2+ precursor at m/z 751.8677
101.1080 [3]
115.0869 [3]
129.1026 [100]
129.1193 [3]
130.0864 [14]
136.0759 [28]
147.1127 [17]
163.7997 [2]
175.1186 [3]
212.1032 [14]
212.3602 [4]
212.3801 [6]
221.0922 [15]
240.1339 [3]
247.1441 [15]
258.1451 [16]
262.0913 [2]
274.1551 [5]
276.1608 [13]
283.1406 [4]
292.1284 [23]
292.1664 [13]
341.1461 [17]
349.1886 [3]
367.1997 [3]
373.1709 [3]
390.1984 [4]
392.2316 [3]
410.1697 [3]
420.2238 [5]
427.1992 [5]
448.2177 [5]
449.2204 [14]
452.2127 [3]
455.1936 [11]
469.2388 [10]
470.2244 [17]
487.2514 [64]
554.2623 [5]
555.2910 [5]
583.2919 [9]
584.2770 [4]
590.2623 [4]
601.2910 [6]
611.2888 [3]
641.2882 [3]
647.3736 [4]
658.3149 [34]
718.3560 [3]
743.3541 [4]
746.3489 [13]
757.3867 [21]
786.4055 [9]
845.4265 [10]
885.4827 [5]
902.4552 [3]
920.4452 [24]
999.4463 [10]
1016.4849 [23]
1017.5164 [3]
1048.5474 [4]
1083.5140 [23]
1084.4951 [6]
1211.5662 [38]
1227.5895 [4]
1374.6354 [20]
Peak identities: 101.11 is a1 | 129.10 is y1-H2O | 130.09 is y1-NH3 | 136.08 is immonium Y | 147.11 is y1 | 212.10 is internal NP | 221.09 is internal YG | 258.15 is y2-H2O | 274.16 is b2-H2O | 276.16 is y2 | 292.13 is internal YGA | 292.17 is b2 | 341.15 is internal PNE | 349.19 is b3 | 373.17 is y3-NH3 | 390.20 is y3 | 392.23 is a4 | 420.22 is b4 | 452.21 is y8-NH3^2 | 455.19 is internal YGAY | 469.24 is y4-H2O | 470.22 is y4-NH3 | 487.25 is y4 | 555.29 is a5 | 583.29 is b5 | 584.28 is y5-NH3 | 601.29 is y5 | 641.29 is y6-NH3 | 658.31 is y6 | 718.36 is a6 | 743.35 is p-NH3^2 | 746.35 is b6 | 757.39 is y7 | 845.43 is b7 | 902.46 is b8 | 920.45 is y8 | 999.45 is b9-NH3 | 1016.48 is b9 | 1083.51 is y9 | 1211.57 is y11 | 1227.59 is b11 | 1374.64 is y12
Leading candidate: KYGAYYVGNPNEK 99%
Chemical formula: C69H99N17O21; Monoisotopic mass: 1501.7201 Da; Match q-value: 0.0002; From protein: Delta-lactam-biosynthetic de-N-acteylase (CD630_14300, Q18BV2); Location: 71-83; Precursor neutral mass: 1501.721 Da; Order not shown by the fragments: none

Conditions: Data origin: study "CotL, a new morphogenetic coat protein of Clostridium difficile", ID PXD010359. This one is from Clostridioides difficile 630. Spore protein pellets in 8 M urea/100 mM NH4HCO3, sonicated, reduced (TCEP), alkylated (iodoacetamide), digested with Lys-C then trypsin, C18 desalted; nLC-1000 coupled to Q Exactive HF, DDA. The sample was digested using trypsin. Fragmentation: HCD; instrument: Q Exactive HF.